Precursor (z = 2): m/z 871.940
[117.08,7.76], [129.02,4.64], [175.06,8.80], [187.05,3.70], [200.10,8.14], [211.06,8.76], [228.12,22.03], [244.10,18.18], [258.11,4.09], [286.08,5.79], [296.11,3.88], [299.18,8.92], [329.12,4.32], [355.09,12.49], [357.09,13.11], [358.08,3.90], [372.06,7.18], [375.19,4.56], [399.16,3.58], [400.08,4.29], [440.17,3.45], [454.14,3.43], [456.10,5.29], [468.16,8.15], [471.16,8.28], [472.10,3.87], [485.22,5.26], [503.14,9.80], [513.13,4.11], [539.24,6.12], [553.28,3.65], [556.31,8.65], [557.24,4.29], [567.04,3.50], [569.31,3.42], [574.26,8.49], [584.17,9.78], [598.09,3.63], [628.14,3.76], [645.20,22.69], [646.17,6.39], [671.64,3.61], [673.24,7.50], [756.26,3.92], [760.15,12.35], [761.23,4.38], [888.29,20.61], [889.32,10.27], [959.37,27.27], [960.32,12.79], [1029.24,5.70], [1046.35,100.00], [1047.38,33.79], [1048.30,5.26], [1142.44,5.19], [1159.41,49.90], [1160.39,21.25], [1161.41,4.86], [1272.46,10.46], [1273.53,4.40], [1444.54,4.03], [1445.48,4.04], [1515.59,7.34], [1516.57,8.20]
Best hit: VQAD(+57.02)LLSAQDAAGAAER
Assignment confidence: probable, 90%
PTMs: carbamidomethylation on D4
Elemental formula: C71H119N23O28
Calculated mass: 1741.8595 Da
Share of listed intensity explained: 77%
Backbone bonds with an ion: 13 of 16
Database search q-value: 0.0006
Precursor neutral mass: 1741.865 Da
Stretches of unproven order: V1-Q2, G13-A14, A15-E16
Peak annotations: 175.06 (y1); 200.10 (a2); 211.06 (b2-17); 228.12 (b2); 286.08 (y2-18); 299.18 (b3); 357.09 (y3-18); 375.19 (y3); 454.14 (b4-17); 471.16 (b4); 485.22 (y5-18); 503.14 (y5); 556.31 (a5 or y6-18); 567.04 (b5-17); 574.26 (y6); 584.17 (b5); 645.20 (y7); 646.17 (y7 iso1); 756.26 (a7); 760.15 (y8); 761.23 (y8 iso1); 888.29 (y9); 889.32 (y9 iso1); 959.37 (y10); 960.32 (y10 iso1); 1046.35 (y11); 1047.38 (y11 iso1); 1142.44 (y12-17); 1159.41 (y12); 1160.39 (y12 iso1); 1272.46 (y13); 1273.53 (y13 iso1); 1444.54 (y14); 1445.48 (y14 iso1); 1515.59 (y15); 1516.57 (y15 iso1)

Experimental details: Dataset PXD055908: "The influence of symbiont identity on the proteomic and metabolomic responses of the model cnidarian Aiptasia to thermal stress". The sample originates from Exaiptasia diaphana. Sample conditions: material: host tissue fraction (symbionts removed). The digesting enzyme was trypsin. Instrument and fragmentation method: Orbitrap Fusion Lumos, HCD. Fragment tolerance: 0.5 m/z.